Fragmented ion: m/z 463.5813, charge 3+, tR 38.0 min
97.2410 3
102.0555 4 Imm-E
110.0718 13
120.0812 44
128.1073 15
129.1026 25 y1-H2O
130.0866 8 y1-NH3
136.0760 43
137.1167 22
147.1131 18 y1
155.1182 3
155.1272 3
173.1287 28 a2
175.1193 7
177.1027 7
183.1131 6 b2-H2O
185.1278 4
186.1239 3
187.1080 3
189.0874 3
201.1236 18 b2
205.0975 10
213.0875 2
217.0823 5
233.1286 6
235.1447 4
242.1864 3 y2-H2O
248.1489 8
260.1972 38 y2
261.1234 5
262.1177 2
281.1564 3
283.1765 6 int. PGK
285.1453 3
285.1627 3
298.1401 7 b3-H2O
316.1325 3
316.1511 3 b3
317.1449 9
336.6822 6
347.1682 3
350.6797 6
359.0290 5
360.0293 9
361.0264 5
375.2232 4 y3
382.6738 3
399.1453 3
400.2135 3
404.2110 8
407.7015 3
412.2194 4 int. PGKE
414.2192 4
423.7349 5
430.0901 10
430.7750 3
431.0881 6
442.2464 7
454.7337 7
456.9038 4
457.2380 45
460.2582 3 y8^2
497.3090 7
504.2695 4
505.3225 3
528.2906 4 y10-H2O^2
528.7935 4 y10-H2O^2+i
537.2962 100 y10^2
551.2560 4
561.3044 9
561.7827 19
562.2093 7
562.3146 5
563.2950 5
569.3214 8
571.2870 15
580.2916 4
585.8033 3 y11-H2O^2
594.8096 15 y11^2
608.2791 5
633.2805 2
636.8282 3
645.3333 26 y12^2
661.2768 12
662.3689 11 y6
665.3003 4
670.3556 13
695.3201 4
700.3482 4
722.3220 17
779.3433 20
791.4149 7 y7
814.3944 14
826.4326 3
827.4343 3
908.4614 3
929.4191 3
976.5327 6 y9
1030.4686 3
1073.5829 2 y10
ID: VTDPGKETSVDLK, 99%
Modifications: none
Chemical formula: C59H101N15O23
Calculated monoisotopic mass: 1387.7195 Da
Mass error: +1.9 ppm
Matched intensity: 38%
Bond coverage: 10 of 12
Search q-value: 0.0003
Protein match: T-complex protein 1 subunit delta (CCT4, Q9VK69)
Residues: 187-199
Protein's organism: Drosophila melanogaster
Precursor neutral mass: 1387.722 Da
Residues whose order the peaks leave open: T8-V10
Looks chimeric with: FGGGGGFGDR [z=2] - y1 175.1193, b2 205.0975, b3 262.1177, y3 347.1682, y5 551.2560, y6 608.2791, y7 665.3003, y8 722.3220, y9 779.3433

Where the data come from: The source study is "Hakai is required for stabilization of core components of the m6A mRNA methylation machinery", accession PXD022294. This one is from Drosophila melanogaster. The sample: strain: S2R+; material: cells; silac mix: Hakai knockdown (heavy) vs lacZ control knockdown (light), forward. Digestion enzyme: trypsin. Acquired on Q Exactive Plus with HCD.